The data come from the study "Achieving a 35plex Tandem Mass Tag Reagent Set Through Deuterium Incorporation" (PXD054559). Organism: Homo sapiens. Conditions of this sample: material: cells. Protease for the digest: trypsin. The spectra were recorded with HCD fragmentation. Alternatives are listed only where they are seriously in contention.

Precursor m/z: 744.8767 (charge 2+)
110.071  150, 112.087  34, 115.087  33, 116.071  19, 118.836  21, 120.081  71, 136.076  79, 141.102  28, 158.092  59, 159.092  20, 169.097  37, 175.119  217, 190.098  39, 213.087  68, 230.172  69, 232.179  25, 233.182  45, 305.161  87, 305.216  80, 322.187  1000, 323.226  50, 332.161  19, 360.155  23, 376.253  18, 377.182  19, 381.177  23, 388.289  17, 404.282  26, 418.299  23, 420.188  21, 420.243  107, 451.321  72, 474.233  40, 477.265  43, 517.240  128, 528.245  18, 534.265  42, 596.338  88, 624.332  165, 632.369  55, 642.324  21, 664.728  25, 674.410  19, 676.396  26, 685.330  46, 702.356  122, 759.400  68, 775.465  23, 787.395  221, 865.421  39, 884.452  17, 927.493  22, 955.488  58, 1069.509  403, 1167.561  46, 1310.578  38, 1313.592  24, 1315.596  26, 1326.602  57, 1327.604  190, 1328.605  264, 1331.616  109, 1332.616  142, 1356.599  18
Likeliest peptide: (tmtpro)-DGFYPAPDFR (near certain)
Elemental formula: C64[13C]7H98N14[15N]2O19
Explained intensity: 67%
Bonds covered: 8 of 9
From protein: Ribosomal protein S6 kinase beta-1 (RPS6KB1, P23443)
Residues: 8-17
Taxon: Homo sapiens
Order not fixed by the main ion series: P7-D8
Ions assigned:
110.071  150 = unknown, 112.087  34 = immonium R-NH3, 115.087  33 = unknown, 116.071  19 = unknown, 118.836  21 = unknown, 120.081  71 = immonium F, 136.076  79 = immonium Y, 141.102  28 = int(PA-CO), 158.092  59 = y1-NH3, 159.092  20 = unknown, 169.097  37 = int(PA), 175.119  217 = y1, 190.098  39 = unknown, 213.087  68 = int(PD), 230.172  69 = unknown, 232.179  25 = unknown, 233.182  45 = unknown, 305.161  87 = y2-NH3, 305.216  80 = whole tag, 322.187  1000 = y2, 323.226  50 = unknown, 332.161  19 = int(YPA), 360.155  23 = int(PDF), 376.253  18 = unknown, 377.182  19 = unknown, 381.177  23 = int(PAPD), 388.289  17 = unknown, 404.282  26 = unknown, 418.299  23 = unknown, 420.188  21 = y3-NH3, 420.243  107 = b1, 451.321  72 = unknown, 474.233  40 = unknown, 477.265  43 = b2, 517.240  128 = y4-NH3, 528.245  18 = int(PAPDF), 534.265  42 = y4, 596.338  88 = a3, 624.332  165 = b3, 632.369  55 = unknown, 642.324  21 = unknown, 664.728  25 = unknown, 674.410  19 = unknown, 676.396  26 = unknown, 685.330  46 = y6-NH3, 702.356  122 = y6, 759.400  68 = a4, 775.465  23 = unknown, 787.395  221 = b4, 865.421  39 = y7, 884.452  17 = b5, 927.493  22 = a6, 955.488  58 = b6, 1069.509  403 = y9, 1167.561  46 = b8, 1310.578  38 = unknown, 1313.592  24 = unknown, 1315.596  26 = unknown, 1326.602  57 = unknown, 1327.604  190 = unknown, 1328.605  264 = unknown, 1331.616  109 = unknown, 1332.616  142 = unknown, 1356.599  18 = unknown